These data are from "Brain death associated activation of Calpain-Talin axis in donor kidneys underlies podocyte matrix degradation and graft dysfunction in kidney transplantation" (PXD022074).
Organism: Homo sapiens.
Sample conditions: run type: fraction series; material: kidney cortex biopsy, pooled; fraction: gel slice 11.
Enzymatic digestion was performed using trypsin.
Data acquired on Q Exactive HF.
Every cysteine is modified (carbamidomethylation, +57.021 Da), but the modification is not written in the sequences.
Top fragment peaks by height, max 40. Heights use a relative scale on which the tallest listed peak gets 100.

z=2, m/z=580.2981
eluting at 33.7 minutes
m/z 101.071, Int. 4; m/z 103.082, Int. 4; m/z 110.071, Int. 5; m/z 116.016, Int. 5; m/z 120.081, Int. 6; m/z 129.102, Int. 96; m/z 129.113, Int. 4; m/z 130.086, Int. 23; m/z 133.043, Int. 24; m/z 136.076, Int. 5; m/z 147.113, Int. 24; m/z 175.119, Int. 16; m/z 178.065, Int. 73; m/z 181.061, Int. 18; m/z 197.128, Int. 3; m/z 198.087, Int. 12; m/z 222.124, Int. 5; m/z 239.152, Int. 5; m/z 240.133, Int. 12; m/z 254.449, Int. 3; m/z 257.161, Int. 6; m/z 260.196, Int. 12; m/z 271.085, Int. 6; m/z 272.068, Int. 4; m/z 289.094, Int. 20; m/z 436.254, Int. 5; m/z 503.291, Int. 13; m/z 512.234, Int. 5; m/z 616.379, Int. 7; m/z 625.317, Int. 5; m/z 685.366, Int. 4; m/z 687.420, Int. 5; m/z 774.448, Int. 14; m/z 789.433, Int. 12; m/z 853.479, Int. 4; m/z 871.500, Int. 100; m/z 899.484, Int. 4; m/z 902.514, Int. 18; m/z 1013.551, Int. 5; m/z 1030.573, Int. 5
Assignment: CQPSAITLNR [confident, 99%]
PTMs: only the fixed ones
Calculated mass: 1158.5815 Da
Precursor error: +0.1 ppm
Species: Homo sapiens
Measured neutral mass: 1158.582 Da
What each peak is:
imm. Q 101.07
imm. R 129.11
a1 133.04
y1 175.12
b2-H2O 271.09
b2-NH3 272.07
b2 289.09
y8²⁺ 436.25
y4 503.29
y5 616.38
y6 687.42
y7 774.45
y8-H2O 853.48
y8 871.50